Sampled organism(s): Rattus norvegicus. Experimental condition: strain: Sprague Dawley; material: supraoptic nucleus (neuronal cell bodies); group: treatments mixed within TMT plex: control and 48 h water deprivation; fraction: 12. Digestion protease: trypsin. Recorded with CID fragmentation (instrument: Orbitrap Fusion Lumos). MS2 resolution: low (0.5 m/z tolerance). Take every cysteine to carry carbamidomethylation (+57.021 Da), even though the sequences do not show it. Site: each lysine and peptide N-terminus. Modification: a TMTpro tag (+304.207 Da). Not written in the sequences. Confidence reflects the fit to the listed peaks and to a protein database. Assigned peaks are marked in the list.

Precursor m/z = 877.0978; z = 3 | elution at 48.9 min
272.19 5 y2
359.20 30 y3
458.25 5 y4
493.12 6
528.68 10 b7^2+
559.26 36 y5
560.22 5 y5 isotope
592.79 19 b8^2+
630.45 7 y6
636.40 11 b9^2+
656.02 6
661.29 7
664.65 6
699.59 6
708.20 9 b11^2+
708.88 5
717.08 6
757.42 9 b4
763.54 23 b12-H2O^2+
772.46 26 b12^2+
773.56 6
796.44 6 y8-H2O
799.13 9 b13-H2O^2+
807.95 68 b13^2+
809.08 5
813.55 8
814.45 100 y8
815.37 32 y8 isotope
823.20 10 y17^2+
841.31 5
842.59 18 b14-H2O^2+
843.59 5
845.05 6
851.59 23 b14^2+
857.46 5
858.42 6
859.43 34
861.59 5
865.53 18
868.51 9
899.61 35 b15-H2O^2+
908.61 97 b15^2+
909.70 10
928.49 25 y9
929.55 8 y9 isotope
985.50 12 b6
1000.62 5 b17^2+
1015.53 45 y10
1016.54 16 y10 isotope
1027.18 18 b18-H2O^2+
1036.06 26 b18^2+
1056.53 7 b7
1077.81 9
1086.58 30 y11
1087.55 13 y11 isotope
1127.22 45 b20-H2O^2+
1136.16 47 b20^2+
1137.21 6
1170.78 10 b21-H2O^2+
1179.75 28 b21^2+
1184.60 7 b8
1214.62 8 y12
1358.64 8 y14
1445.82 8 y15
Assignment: EHAN(deam)IDAQSGSQASNPSATVSPR 95%
Modifications: deamidation on N4
Monoisotopic mass: 2628.2700 Da
Precursor mass error: +0.6 ppm
Backbone bonds with an ion: 15 of 22
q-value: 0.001
Species: Rattus norvegicus